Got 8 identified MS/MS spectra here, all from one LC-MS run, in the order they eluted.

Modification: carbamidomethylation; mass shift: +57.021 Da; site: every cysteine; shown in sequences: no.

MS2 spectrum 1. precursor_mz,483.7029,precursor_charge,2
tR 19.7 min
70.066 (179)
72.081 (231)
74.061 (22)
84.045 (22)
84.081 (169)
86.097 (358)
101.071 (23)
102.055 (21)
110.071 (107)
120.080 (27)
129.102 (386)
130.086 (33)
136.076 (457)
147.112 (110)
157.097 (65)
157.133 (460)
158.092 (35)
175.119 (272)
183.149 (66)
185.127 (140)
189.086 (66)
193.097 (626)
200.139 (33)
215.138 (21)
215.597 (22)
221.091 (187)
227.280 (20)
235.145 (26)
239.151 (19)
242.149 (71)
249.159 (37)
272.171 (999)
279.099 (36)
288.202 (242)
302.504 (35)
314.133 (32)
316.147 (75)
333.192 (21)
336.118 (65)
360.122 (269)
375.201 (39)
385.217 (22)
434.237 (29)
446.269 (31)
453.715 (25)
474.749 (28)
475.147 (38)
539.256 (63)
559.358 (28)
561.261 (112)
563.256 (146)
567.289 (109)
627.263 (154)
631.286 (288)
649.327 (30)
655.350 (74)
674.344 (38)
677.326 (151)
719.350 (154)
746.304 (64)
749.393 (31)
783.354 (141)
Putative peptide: GYDPM(ox)DPR (secure, 98%)
Elemental formula: C40H59N11O15S
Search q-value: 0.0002
Source protein: CREG-like beta-barrel domain-containing protein (100115369, A0A7M7LUG3)
Measured neutral mass: 965.391 Da
Ions assigned:
| m/z | ion |
|---|---|
| 70.066 | immonium P |
| 136.076 | immonium Y |
| 158.092 | y_1-NH3 |
| 175.119 | y_1 |
| 193.097 | a_2 |
| 221.091 | b_2 |
| 272.171 | y_2 |
| 279.099 | YD internal |
| 316.147 | y_5²⁺ |
| 336.118 | b_3 |
| 360.122 | DPM(ox) internal |
| 475.147 | DPM(ox)D internal |
| 567.289 | y_5-CH4SO |
| 631.286 | y_5 |
| 746.304 | y_6 |

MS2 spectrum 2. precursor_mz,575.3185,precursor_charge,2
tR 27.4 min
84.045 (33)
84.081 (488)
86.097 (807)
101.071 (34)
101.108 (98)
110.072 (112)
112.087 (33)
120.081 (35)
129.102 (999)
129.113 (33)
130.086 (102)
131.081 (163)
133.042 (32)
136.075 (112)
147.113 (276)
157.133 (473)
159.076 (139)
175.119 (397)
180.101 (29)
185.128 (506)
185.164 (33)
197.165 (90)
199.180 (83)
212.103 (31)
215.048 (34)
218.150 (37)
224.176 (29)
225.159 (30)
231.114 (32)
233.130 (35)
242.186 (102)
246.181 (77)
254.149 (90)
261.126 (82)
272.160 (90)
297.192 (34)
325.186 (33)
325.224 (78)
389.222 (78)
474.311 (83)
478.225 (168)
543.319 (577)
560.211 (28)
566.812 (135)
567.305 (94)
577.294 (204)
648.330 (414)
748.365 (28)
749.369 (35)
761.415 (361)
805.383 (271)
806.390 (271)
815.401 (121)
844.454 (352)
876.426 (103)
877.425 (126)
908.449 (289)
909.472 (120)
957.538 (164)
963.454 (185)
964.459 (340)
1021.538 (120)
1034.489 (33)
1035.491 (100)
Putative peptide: KLM(ox)IAVTSDR (secure, 99%)
Elemental formula: C48H88N14O16S
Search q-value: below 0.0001
Source protein: ATP synthase subunit gamma (100115633, A0A7M6UG97)
Measured neutral mass: 1148.622 Da
Ions assigned:
| m/z | ion |
|---|---|
| 84.081 | immonium K-NH3 |
| 86.097 | immonium L/I |
| 101.108 | a_1 |
| 112.087 | immonium R-NH3 |
| 129.113 | immonium R |
| 175.119 | y_1 |
| 224.176 | b_2-H2O |
| 225.159 | b_2-NH3 |
| 242.186 | b_2 |
| 325.224 | b_3-CH4SO |
| 389.222 | b_3 |
| 478.225 | y_4 |
| 543.319 | precursor-CH4SO²⁺ |
| 577.294 | y_5 |
| 648.330 | y_6 |
| 761.415 | y_7 |
| 844.454 | y_8-CH4SO |
| 908.449 | y_8 |
| 957.538 | y_9-CH4SO |
| 1021.538 | y_9 |
Probably co-isolated: LASAGCDNIVK (2+, m/z 574.29): y_1 147.113, b_2 185.128, y_2 246.181, b_3 272.160, y_6 748.365, y_7 805.383, y_8 876.426, y_9 963.454, y_10 1034.489

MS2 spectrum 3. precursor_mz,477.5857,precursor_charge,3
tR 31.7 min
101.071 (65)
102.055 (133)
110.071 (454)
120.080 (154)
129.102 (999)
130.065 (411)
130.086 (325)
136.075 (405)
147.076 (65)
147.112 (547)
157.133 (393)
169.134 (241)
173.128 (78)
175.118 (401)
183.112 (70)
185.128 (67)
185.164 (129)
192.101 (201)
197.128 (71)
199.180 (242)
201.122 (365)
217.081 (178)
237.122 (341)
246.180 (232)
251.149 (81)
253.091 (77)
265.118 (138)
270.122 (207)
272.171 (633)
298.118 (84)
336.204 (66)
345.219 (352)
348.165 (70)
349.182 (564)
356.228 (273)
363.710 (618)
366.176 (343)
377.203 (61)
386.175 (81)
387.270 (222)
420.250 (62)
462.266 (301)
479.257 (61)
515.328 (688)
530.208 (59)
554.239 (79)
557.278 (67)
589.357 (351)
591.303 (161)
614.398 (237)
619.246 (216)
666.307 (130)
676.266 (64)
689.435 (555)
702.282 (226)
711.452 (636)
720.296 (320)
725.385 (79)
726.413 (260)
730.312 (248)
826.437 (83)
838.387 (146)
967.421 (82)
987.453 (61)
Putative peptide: KGDCSATPVQLVR (secure, 99%)
Elemental formula: C59H103N19O20S
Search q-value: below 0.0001
Source protein: H15 domain-containing protein (100116183, A0A7M7G1N2)
Measured neutral mass: 1429.735 Da
Ions assigned:
| m/z | ion |
|---|---|
| 101.071 | immonium Q |
| 175.118 | y_1 |
| 356.228 | y_6²⁺ |
| 387.270 | y_3 |
| 515.328 | y_4 |
| 614.398 | y_5 |
| 619.246 | b_6 |
| 702.282 | b_7-H2O |
| 711.452 | y_6 |
| 720.296 | b_7 |

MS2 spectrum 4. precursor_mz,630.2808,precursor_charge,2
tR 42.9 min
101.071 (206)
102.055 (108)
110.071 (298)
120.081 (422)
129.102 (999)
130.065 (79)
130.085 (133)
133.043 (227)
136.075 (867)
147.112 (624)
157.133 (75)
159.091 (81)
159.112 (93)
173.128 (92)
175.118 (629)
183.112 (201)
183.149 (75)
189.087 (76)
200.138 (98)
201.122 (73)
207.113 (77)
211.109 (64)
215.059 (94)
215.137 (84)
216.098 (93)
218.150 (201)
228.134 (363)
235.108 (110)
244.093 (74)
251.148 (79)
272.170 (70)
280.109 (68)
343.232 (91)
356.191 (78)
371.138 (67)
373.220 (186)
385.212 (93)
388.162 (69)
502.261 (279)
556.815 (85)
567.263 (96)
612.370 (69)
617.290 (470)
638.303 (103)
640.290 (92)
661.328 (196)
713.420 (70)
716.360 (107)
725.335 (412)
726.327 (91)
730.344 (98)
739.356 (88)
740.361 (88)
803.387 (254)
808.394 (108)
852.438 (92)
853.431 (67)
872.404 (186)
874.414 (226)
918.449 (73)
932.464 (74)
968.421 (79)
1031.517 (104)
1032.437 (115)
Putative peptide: LNCFSACM(ox)LK (secure, 99%)
Elemental formula: C52H86N14O16S3
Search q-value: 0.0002
Source protein: Putative odorant binding protein 18 (OBP18, G8B1M3)
Measured neutral mass: 1258.547 Da
Ions assigned:
| m/z | ion |
|---|---|
| 120.081 | immonium F |
| 129.102 | y_1-H2O |
| 130.085 | y_1-NH3 |
| 133.043 | immonium C(cam) |
| 147.112 | y_1 |
| 200.138 | a_2 |
| 211.109 | b_2-NH3 |
| 228.134 | b_2 |
| 343.232 | y_3-CH4SO |
| 371.138 | b_3-NH3 |
| 388.162 | b_3 |
| 567.263 | y_4 |
| 638.303 | y_5 |
| 725.335 | y_6 |
| 872.404 | y_7 |
| 1032.437 | y_8 |

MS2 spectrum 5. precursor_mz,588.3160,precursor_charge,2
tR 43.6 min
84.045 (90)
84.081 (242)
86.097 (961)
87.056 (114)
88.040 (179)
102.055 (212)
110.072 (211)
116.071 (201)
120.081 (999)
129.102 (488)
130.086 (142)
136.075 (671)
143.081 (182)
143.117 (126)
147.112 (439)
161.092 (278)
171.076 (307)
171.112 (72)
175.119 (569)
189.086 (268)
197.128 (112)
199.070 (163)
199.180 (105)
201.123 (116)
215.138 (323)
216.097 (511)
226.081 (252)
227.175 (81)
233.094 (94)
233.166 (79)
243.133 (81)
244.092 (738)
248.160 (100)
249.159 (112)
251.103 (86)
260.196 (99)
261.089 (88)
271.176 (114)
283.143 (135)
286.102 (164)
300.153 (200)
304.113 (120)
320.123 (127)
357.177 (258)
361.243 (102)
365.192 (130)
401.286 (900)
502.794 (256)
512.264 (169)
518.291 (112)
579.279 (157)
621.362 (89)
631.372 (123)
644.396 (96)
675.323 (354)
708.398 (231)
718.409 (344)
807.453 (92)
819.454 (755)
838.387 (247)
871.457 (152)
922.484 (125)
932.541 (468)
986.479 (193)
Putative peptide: NELTSLNSGIK (secure, 99%)
Elemental formula: C49H86N14O19
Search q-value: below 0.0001
Source protein: Uncharacterized protein (A0A7M7GA16)
Measured neutral mass: 1174.617 Da
Ions assigned:
| m/z | ion |
|---|---|
| 84.045 | immonium E-H2O |
| 84.081 | immonium K-NH3 |
| 86.097 | immonium L/I |
| 87.056 | a_1 |
| 102.055 | immonium E |
| 129.102 | y_1-H2O |
| 130.086 | y_1-NH3 |
| 147.112 | y_1 |
| 216.097 | a_2 |
| 226.081 | b_2-H2O |
| 244.092 | b_2 |
| 260.196 | y_2 |
| 357.177 | b_3 |
| 518.291 | y_5 |
| 631.372 | y_6 |
| 718.409 | y_7 |
| 819.454 | y_8 |
| 932.541 | y_9 |
Probably co-isolated: STDYSLM(ox)ITK (2+, m/z 587.79): b_2 189.086, y_2 248.160, b_3 304.113, y_3 361.243, y_5 621.362, y_6 708.398, y_7 871.457, y_8 986.479

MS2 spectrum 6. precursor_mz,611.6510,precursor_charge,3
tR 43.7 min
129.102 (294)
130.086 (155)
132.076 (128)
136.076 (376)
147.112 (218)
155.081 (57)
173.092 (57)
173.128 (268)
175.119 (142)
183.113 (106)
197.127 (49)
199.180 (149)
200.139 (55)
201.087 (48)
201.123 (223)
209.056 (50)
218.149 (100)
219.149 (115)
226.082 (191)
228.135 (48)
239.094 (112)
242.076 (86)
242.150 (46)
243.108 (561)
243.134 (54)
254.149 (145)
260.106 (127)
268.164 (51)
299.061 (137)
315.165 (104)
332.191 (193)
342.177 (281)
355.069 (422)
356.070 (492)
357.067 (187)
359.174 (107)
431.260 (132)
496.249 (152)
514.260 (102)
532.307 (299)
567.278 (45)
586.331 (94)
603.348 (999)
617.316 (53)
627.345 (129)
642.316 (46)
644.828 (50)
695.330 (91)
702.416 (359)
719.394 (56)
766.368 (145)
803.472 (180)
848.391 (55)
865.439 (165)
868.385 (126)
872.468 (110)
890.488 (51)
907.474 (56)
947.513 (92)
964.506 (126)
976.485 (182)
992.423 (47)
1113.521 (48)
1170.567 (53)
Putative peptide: NQVTALGSDGSTVATVNAK (secure, 99%)
Elemental formula: C75H129N23O30
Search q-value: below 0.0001
Source protein: Dihydrolipoyl dehydrogenase (A0A7M7G3F1)
Measured neutral mass: 1831.931 Da
Ions assigned:
| m/z | ion |
|---|---|
| 129.102 | y_1-H2O |
| 130.086 | y_1-NH3 |
| 147.112 | y_1 |
| 155.081 | TA-H2O internal |
| 173.092 | TA internal |
| 200.139 | y_2-H2O |
| 201.123 | y_2-NH3 |
| 218.149 | y_2 |
| 226.082 | b_2-NH3 |
| 228.135 | QV internal |
| 242.150 | ALG internal |
| 243.108 | b_2 |
| 315.165 | y_3-NH3 |
| 332.191 | y_3 |
| 342.177 | b_3 |
| 431.260 | y_4 |
| 496.249 | b_5-H2O |
| 514.260 | b_5 |
| 532.307 | y_5 |
| 603.348 | y_6 |
| 627.345 | b_6 |
| 702.416 | y_7 |
| 890.488 | y_9 |
| 947.513 | y_10 |
| 1113.521 | b_12-H2O |
Probably co-isolated: VCVVAGYGDVGK (2+, m/z 612.31): b_2 260.106, b_3 359.174, y_7 695.330, y_8 766.368, y_9 865.439, y_10 964.506

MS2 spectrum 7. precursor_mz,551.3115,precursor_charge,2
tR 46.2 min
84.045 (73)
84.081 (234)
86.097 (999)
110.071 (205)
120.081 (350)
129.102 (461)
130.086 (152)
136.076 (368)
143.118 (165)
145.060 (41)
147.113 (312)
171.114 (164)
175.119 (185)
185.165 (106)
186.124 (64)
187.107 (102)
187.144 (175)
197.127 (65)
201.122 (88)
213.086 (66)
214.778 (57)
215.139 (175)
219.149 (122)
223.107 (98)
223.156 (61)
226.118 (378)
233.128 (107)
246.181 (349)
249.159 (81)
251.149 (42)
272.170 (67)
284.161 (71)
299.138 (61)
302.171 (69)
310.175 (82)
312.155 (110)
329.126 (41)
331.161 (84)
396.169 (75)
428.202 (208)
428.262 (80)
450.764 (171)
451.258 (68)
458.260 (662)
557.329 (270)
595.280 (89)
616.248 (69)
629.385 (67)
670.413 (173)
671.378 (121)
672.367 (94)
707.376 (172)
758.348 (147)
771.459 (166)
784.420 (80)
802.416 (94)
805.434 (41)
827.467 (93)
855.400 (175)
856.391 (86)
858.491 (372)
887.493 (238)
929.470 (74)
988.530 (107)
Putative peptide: GSVSTIVPDVK (secure, 99%)
Elemental formula: C48H84N12O17
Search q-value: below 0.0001
Measured neutral mass: 1100.608 Da
Ions assigned:
| m/z | ion |
|---|---|
| 84.081 | immonium K-NH3 |
| 86.097 | immonium L/I |
| 129.102 | y_1-H2O |
| 130.086 | y_1-NH3 |
| 145.060 | b_2 |
| 147.113 | y_1 |
| 226.118 | b_3-H2O |
| 246.181 | y_2 |
| 284.161 | STI-H2O internal |
| 302.171 | STI internal |
| 312.155 | VPD internal |
| 331.161 | b_4 |
| 458.260 | y_4 |
| 557.329 | y_5 |
| 670.413 | y_6 |
| 771.459 | y_7 |
| 858.491 | y_8 |

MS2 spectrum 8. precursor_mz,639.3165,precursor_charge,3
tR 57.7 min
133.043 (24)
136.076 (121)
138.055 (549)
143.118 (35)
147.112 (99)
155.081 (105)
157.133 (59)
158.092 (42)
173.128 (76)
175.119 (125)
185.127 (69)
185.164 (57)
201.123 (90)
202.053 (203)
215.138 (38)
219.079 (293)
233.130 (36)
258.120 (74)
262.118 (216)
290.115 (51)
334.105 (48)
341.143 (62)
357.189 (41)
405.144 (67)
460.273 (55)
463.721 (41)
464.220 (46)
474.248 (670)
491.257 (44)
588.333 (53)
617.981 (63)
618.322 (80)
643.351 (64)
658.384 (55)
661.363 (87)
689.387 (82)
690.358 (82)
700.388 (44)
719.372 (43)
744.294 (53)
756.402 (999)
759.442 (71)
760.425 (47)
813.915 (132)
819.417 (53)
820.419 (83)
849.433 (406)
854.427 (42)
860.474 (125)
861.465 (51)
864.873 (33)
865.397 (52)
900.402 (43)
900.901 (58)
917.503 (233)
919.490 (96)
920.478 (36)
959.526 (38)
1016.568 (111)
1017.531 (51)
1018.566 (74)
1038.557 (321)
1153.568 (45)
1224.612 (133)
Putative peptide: AM(ox)ADPEVQSILRDPAMR (probable, 90%)
Elemental formula: C79H134N24O27S2
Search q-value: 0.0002
Source protein: Stress-induced-phosphoprotein 1 (100119701, A0A7M7G5E0)
Measured neutral mass: 1914.928 Da
Ions assigned:
| m/z | ion |
|---|---|
| 155.081 | b_2-CH4SO |
| 158.092 | y_1-NH3 |
| 173.128 | SI-CO internal |
| 175.119 | y_1 |
| 201.123 | SI internal |
| 219.079 | b_2 |
| 262.118 | a_3 |
| 290.115 | b_3 |
| 334.105 | M(ox)AD internal |
| 341.143 | b_4-CH4SO |
| 405.144 | b_4 |
| 474.248 | y_4 |
| 617.981 | precursor-CH4SO³⁺ |
| 643.351 | y_11²⁺ |
| 756.402 | y_13²⁺ |
| 813.915 | y_14²⁺ |
| 849.433 | y_15²⁺ |

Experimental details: Derived from Nasonia vitripennis. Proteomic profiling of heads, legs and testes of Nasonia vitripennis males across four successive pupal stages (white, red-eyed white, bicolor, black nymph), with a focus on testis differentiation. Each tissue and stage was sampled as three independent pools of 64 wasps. The peptides come from proteins digested with trypsin. The instrument in this experiment was Q Exactive HF.